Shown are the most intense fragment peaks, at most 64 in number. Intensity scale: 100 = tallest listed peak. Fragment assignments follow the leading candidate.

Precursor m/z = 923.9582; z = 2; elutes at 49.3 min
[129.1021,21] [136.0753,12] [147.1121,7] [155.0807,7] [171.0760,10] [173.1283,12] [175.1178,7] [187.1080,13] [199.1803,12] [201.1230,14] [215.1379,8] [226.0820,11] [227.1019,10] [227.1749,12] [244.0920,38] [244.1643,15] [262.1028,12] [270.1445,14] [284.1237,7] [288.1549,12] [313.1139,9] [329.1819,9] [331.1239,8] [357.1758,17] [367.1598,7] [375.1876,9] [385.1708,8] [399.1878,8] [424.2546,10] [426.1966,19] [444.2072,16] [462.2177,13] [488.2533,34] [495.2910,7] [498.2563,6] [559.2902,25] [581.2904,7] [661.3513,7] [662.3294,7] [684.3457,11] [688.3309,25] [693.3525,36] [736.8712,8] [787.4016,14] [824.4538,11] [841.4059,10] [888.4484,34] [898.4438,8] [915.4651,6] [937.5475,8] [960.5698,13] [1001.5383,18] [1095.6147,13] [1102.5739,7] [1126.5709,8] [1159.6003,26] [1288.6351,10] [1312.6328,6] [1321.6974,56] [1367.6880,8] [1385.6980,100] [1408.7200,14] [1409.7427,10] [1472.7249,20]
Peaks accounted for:
147.1121: y1+
244.1643: y2+
488.2533: y4+
559.2902: y5+
688.3309: y6+
787.4016: y7+
888.4484: y8+
1001.5383: y9+
1102.5739: y10+
1385.6980: y13+
693.3525: y13++
1472.7249: y14+
736.8712: y14++
262.1028: b3+
375.1876: b4+
462.2177: b5+
1159.6003: b12+
1288.6351: b13+
129.1021: y1-H2O+
424.2546: y4-CH4SO+
495.2910: y5-CH4SO+
824.4538: y8-CH4SO+
1321.6974: y13-CH4SO+
1367.6880: y13-H2O+
661.3513: y13-CH4SO++
684.3457: y13-H2O++
244.0920: b3-H2O+
357.1758: b4-H2O+
444.2072: b5-H2O+
173.1283: internal-SL-CO
201.1230: internal-SL
215.1379: internal-TL
227.1019: internal-PE
270.1445: internal-SSL-H2O
284.1237: internal-PEG
288.1549: internal-SSL
385.1708: internal-PEGT
498.2563: internal-PEGTL
Leading candidate: SSSLSPEGTLTVEAPM[Oxidation]PK - more likely than not or SSSLSPEGTLTVEAP[Oxidation]MPK - less likely
Localization is not certain.
Protein: Heat shock protein beta-1 (HSPB1, P04792) | Location: 154-171 | Precursor neutral mass: 1845.902 Da

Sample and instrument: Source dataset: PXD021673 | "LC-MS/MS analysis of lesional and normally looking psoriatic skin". Organism: Homo sapiens. The sample: material: healthy skin; clinical group: healthy volunteer. enzyme=trypsin. Instrument = Q Exactive; fragmentation = HCD.